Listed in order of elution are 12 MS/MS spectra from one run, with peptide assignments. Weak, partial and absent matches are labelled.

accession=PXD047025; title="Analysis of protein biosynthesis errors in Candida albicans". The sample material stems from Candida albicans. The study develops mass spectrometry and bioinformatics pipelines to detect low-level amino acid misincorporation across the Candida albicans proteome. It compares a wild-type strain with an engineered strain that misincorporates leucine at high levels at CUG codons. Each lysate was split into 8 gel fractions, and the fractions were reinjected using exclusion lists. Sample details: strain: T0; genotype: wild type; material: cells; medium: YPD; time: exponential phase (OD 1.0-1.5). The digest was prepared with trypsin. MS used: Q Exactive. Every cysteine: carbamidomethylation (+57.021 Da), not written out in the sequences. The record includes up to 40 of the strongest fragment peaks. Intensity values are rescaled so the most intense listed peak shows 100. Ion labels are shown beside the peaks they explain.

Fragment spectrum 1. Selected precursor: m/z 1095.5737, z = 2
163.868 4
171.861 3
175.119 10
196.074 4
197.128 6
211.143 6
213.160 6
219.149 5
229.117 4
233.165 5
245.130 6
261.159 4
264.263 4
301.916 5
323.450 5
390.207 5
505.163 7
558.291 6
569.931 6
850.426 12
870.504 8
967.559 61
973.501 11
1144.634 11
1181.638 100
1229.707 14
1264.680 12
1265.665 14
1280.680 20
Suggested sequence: unidentified

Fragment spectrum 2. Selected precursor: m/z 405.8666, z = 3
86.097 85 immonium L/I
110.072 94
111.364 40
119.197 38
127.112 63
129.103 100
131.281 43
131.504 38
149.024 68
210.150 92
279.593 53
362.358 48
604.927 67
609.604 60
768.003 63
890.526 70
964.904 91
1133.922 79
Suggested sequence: KMALDTM[Oxidation]YAR (prob. 30%) or KM[Oxidation]ALDTMYAR (prob. 5%)
The peaks do not settle the modification site.

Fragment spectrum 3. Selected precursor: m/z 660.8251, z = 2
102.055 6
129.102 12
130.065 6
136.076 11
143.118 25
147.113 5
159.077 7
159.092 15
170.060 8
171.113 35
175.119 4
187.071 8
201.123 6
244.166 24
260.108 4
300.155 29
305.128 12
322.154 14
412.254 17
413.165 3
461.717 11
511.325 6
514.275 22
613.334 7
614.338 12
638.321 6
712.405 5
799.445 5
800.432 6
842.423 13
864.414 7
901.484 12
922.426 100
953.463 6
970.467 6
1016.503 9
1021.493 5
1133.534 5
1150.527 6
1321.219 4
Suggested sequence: not identified

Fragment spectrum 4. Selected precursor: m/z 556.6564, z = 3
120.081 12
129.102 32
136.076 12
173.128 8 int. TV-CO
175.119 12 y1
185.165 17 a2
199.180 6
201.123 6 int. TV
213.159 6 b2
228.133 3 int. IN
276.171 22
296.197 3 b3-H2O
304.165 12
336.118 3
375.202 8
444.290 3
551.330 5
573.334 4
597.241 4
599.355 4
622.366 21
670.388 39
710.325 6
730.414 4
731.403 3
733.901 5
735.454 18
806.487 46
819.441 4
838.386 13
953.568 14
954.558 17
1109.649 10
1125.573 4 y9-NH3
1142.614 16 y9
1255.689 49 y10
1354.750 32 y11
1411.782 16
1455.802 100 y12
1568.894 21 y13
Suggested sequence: VLTVINLNQRENVR (prob. 85%)
Bonds covered: 6 of 13 | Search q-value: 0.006

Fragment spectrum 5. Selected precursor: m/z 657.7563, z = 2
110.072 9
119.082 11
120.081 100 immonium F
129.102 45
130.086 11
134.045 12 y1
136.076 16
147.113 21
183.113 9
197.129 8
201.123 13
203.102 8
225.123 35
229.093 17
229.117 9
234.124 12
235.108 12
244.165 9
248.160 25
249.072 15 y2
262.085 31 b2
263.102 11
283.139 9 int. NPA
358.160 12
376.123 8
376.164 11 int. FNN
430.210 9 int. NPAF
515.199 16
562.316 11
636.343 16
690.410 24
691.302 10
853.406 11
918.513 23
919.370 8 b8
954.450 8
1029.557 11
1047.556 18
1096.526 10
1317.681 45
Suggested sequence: TCNPAFNNFDD (prob. 90%)
Bonds covered: 4 of 10 | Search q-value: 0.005

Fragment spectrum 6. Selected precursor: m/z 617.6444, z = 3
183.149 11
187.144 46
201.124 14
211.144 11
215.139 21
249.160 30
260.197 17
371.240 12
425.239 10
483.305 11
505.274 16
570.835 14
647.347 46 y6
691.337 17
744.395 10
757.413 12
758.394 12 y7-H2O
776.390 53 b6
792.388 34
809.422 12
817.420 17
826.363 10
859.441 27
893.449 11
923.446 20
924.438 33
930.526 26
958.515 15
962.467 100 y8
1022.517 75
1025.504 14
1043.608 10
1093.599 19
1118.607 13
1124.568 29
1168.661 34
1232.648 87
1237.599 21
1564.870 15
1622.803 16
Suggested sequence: [Acetyl]-EAIEKYLWETLNSGR (prob. 25%) or EAIEK[Acetyl]YLWETLNSGR (prob. 20%)
The peaks do not settle the modification site.

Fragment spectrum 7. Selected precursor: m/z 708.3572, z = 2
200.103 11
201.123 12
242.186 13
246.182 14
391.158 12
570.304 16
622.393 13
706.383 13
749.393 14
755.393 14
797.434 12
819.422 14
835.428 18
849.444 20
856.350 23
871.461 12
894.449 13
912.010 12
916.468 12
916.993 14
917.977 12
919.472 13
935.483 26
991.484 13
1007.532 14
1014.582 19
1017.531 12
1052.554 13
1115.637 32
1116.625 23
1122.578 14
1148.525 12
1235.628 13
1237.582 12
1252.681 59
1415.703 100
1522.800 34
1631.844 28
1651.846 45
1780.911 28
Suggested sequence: no peptide assigned

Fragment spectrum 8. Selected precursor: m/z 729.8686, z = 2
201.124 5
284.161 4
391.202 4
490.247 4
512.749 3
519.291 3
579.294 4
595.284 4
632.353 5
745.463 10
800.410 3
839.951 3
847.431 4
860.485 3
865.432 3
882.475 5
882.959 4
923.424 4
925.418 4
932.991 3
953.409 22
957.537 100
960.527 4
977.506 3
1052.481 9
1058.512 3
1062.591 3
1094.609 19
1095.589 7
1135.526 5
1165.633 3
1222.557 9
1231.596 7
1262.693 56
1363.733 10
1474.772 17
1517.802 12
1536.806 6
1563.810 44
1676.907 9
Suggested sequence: no reliable match

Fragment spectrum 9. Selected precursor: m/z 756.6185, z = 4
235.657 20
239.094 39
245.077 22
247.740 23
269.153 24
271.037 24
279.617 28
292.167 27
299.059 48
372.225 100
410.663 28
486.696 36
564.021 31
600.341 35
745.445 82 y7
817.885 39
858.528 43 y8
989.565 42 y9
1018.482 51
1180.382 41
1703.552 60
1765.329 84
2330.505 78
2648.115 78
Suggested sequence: EHFEKEVSVDSVFEQDEMIDVIAVTK (prob. 60%)

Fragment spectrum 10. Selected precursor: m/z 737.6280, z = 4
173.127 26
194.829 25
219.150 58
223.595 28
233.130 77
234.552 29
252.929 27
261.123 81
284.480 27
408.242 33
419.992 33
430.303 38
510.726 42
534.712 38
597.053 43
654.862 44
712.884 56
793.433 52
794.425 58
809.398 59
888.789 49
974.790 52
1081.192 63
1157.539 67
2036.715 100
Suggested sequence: no reliable match

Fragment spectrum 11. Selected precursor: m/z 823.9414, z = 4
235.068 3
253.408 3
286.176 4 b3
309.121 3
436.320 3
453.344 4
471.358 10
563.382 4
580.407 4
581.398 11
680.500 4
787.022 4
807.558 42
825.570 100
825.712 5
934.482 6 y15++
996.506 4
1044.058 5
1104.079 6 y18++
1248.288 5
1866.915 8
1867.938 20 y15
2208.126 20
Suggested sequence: TAILSTISSLVPNKPPLDYAFEIENFKER (prob. 45%)

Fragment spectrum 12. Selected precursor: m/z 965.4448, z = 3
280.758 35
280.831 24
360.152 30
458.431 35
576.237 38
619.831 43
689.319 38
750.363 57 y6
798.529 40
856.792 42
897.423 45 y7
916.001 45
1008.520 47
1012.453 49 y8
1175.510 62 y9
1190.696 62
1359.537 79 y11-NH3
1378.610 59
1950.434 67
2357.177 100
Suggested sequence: FNNLEPGEYELLVNSYDFGFEQNR (prob. 60%)